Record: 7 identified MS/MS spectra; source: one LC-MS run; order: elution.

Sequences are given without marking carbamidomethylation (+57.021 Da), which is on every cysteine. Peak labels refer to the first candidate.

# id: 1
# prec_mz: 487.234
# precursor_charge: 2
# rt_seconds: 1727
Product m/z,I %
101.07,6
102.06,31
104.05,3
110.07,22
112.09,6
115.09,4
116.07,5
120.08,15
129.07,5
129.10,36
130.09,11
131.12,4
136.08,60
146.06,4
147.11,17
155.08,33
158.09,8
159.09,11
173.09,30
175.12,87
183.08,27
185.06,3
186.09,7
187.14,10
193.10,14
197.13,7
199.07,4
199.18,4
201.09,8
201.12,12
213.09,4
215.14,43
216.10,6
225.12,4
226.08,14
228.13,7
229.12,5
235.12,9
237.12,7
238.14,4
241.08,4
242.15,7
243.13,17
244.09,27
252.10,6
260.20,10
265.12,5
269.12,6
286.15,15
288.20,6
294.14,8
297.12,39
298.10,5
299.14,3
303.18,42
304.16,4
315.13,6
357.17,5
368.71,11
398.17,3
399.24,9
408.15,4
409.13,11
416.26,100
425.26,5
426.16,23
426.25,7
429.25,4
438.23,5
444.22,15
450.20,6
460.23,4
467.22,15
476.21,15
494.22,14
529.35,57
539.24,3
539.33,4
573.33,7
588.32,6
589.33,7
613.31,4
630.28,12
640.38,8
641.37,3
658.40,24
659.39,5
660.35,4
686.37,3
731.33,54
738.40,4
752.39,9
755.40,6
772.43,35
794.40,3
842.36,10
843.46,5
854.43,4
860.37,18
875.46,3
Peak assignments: 102.06 E immonium, 112.09 R-NH3 immonium, 136.08 Y immonium, 158.09 y1-NH3+, 175.12 y1+, 215.14 a2+, 225.12 b2-H2O+, 243.13 b2+, 286.15 y2-H2O+, 304.16 y2+, 450.20 y3-NH3+, 467.22 y3+, 630.28 y4+, 731.33 y5+, 842.36 y6-H2O+, 860.37 y6+
Putative IDs: {"LETYYER": 0.99}
Mods: none
Calculated monoisotopic mass: 972.4553 Da
Share of listed intensity explained: 29%
Precursor neutral mass: 972.453 Da
Specificity: one end was not made by the enzyme

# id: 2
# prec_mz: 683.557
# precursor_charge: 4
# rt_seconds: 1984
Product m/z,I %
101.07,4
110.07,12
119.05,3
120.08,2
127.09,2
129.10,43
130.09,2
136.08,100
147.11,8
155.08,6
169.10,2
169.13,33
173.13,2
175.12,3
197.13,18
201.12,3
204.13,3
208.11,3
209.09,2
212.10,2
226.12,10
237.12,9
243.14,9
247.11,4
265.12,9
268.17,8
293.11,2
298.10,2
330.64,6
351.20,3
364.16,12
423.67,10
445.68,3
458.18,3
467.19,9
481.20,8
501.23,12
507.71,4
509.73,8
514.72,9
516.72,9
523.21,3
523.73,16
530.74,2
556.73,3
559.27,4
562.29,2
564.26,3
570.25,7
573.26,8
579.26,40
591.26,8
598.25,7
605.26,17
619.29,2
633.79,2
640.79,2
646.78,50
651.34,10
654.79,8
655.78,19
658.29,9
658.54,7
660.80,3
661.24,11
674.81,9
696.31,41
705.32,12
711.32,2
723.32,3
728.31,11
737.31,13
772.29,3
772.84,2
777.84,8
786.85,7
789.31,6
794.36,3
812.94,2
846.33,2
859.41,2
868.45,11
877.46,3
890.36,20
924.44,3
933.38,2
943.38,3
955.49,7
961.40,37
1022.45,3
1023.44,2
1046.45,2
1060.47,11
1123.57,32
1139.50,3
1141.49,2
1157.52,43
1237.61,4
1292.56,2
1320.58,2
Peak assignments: 101.07 Q immonium, 110.07 H immonium, 127.09 internal-PG-CO, 129.10 y1-H2O+, 130.09 y1-NH3+, 136.08 Y immonium, 147.11 y1+, 155.08 internal-PG, 169.13 a2+, 173.13 internal-SL-CO, 197.13 b2+, 201.12 internal-SL, 204.13 y2+, 237.12 internal-YT-CO, 247.11 internal-YT-H2O, 265.12 internal-YT, 268.17 internal-PVA, 298.10 internal-CH, 364.16 y3+, 445.68 y7++, 481.20 y8++, 501.23 y4+, 507.71 b10-H2O++, 516.72 b10++, 523.21 internal-PGCAH, 530.74 y9++, 564.26 b11-H2O++, 570.25 y10-H2O++, 573.26 b11++, 579.26 y10++, 654.79 b12++, 658.29 y23++++, 658.54 y23++++ M+1, 660.80 y11++, 661.24 y5+, 696.31 b13-H2O++, 705.32 b13++, 711.32 y12++, 772.29 y6-NH3+, 777.84 b14-H2O++, 786.85 b14++, 789.31 y6+, 890.36 y7+, 943.38 y8-H2O+, 961.40 y8+, 1060.47 y9+, 1139.50 y10-H2O+, 1157.52 y10+, 1320.58 y11+
Putative IDs: {"VPGCAHHADSLYTYPVATQCHCGK at M+2": 0.99}
Mods: only the fixed ones
Calculated monoisotopic mass: 2728.1945 Da
Share of listed intensity explained: 64%
Precursor neutral mass: 2730.199 Da (M+2 peak)

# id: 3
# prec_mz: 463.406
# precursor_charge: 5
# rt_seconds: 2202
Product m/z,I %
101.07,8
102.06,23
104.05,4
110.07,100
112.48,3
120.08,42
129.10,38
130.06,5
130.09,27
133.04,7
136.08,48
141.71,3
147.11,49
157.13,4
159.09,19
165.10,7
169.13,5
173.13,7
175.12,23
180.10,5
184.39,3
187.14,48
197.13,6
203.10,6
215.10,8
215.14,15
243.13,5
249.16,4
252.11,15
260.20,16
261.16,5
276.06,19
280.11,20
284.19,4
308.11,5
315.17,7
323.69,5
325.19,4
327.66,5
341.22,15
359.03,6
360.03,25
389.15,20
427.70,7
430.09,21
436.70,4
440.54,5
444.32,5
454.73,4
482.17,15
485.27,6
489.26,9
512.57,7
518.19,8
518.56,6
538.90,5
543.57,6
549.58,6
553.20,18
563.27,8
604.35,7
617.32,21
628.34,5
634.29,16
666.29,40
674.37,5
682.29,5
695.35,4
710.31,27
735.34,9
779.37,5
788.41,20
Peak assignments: 102.06 E immonium, 110.07 H immonium, 133.04 a1+, 175.12 y1+, 276.06 b2+, 389.15 b3+, 427.70 y7-H2O++, 436.70 y7++, 518.19 b4+, 518.56 y13+++, 563.27 y4+, 634.29 y5+, 735.34 y6+
Putative IDs: {"CDLELETN(+0.98)GRDHHTADLCR": 0.85}
Mods: deamidation on N8
Calculated monoisotopic mass: 2311.9910 Da
Share of listed intensity explained: 25%
Precursor neutral mass: 2311.994 Da

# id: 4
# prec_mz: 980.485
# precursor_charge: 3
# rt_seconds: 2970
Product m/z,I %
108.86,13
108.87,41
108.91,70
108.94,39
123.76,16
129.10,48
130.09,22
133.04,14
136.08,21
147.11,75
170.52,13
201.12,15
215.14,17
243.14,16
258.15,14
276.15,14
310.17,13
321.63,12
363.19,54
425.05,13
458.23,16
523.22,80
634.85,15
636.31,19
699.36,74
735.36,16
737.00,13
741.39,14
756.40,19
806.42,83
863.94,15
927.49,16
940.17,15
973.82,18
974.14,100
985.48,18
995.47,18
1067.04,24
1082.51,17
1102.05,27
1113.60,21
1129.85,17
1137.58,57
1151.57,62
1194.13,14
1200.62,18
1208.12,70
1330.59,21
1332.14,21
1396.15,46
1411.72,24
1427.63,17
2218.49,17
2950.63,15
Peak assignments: 129.10 y1-H2O+, 130.09 y1-NH3+, 133.04 C(cam) immonium, 136.08 Y immonium, 147.11 y1+, 201.12 internal-IS, 215.14 internal-EI-CO, 243.14 internal-EI, 258.15 y2-H2O+, 276.15 y2+, 363.19 y3+, 458.23 internal-SQEI, 523.22 y4+, 634.85 b12++, 636.31 y5+, 699.36 b13++, 735.36 y6+, 806.42 y7+, 863.94 b16++, 973.82 parent-H2O+++, 974.14 parent-NH3+++, 1102.05 b20++, 1151.57 b21++, 1208.12 b22++, 1396.15 b25++, 1427.63 y12+
Putative IDs: {"RRPVSVSPSSSQEISENQYAVICSEK at M+2": 0.90}
Mods: only the fixed ones
Calculated monoisotopic mass: 2936.4298 Da
Share of listed intensity explained: 62%
Precursor neutral mass: 2938.433 Da (M+2 peak)

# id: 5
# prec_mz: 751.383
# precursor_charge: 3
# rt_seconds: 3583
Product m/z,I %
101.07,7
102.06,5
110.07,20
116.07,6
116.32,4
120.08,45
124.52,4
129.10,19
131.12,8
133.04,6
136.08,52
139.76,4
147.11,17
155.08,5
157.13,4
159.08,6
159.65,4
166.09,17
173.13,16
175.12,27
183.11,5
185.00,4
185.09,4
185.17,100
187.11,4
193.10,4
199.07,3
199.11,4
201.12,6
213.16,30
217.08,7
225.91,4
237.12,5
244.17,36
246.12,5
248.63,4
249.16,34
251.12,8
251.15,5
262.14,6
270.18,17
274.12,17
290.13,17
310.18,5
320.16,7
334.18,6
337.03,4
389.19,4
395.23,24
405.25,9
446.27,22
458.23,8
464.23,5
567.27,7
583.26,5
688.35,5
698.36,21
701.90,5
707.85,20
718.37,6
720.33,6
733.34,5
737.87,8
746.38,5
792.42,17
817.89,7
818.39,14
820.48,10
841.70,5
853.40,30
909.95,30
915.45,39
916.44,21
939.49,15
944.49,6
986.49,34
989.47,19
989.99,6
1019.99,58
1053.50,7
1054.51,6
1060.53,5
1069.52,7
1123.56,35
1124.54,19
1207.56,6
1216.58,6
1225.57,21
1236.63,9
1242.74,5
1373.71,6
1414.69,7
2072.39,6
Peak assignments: 101.07 Q immonium, 102.06 E immonium, 110.07 H immonium, 133.04 C(cam) immonium, 136.08 Y immonium, 159.08 internal-SA, 175.12 y1+, 185.17 a2+, 213.16 b2+, 251.15 internal-HL, 270.18 b3+, 320.16 internal-VGY, 334.18 internal-GYI, 446.27 y4+, 458.23 y8++, 737.87 y13++, 817.89 y14++, 818.39 y7+, 853.40 y15++, 909.95 y16++, 915.45 y8+, 986.49 y9+, 1019.99 y18++, 1060.53 y19-H2O++, 1069.52 y19++, 1123.56 y10+, 1236.63 y11+, 1373.71 y12+
Putative IDs: {"IVGYIACTHLHAPQEDSAIR at M+1": 0.99}
Mods: only the fixed ones
Calculated monoisotopic mass: 2250.1215 Da
Share of listed intensity explained: 48%
Precursor neutral mass: 2251.127 Da (M+1 peak)

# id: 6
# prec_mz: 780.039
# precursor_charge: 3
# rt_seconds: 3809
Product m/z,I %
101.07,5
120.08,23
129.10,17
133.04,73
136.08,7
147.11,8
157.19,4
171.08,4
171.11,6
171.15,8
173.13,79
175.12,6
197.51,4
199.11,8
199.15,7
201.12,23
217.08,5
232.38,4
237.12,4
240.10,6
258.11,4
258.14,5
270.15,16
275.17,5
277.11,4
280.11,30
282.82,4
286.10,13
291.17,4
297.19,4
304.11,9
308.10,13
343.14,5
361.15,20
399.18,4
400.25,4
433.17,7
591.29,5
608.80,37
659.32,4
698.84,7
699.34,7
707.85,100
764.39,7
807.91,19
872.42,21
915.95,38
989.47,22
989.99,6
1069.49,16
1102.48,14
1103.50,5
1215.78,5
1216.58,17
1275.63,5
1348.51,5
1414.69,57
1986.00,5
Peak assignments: 101.07 Q immonium, 120.08 F immonium, 129.10 y1-H2O+, 133.04 C(cam) immonium, 147.11 y1+, 171.11 internal-PT-CO, 173.13 a2+, 199.11 internal-PT, 201.12 b2+, 217.08 internal-SE, 258.14 y2-NH3+, 275.17 y2+, 280.11 internal-CF-CO, 286.10 internal-SES-H2O, 304.11 internal-SES, 308.10 internal-CF, 343.14 b3-H2O+, 361.15 b3+, 608.80 y10++, 659.32 y11++, 698.84 y12-H2O++, 699.34 y12-NH3++, 707.85 y12++, 764.39 y13++, 807.91 y14++, 872.42 y15++, 915.95 y16++, 989.47 y17++, 1069.49 y18++, 1216.58 y10+, 1414.69 y12+
Putative IDs: {"SLCFSESIPTPSNREETQQK": 0.99}
Mods: only the fixed ones
Calculated monoisotopic mass: 2337.0907 Da
Share of listed intensity explained: 82%
Precursor neutral mass: 2337.095 Da
Specificity: one end was not made by the enzyme

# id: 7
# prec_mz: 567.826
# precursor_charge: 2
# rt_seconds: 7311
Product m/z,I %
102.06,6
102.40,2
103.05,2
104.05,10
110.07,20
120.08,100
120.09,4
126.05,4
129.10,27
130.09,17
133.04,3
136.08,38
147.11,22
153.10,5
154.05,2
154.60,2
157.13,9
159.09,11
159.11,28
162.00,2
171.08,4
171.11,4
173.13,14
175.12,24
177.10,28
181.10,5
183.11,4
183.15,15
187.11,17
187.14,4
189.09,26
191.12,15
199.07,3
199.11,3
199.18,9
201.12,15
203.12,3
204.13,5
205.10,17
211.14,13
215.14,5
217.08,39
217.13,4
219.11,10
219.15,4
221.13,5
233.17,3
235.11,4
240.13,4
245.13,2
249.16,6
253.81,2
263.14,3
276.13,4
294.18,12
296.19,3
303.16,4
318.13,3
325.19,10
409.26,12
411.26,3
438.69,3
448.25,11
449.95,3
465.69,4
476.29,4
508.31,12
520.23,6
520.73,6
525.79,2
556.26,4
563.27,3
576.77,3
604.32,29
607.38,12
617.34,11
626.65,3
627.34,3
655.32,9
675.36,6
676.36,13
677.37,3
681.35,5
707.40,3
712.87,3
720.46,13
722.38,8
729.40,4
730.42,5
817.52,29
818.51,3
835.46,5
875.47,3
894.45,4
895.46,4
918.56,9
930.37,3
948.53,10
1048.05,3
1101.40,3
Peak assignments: 120.08 F immonium, 129.10 y1-H2O+, 130.09 y1-NH3+, 147.11 y1+, 189.09 a2+, 199.07 b2-H2O+, 217.08 b2+, 294.18 y2+, 318.13 b3+, 409.26 y7++, 411.26 internal-TPLV, 508.31 y4+, 607.38 y5+, 627.34 b6+, 720.46 y6+, 817.52 y7+, 918.56 y8+
Putative IDs: {"SQ(+0.98)TPLVTLFK": 0.99}
Mods: deamidation on Q2
Calculated monoisotopic mass: 1133.6332 Da
Share of listed intensity explained: 36%
Precursor neutral mass: 1133.637 Da

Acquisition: Sample organism: Homo sapiens. Sample details: material: tumor tissue; clinical group: adamantinomatous craniopharyngioma. Proteins were proteolysed with trypsin. The mass spectrometer used was Q Exactive Plus, with HCD as the fragmentation method.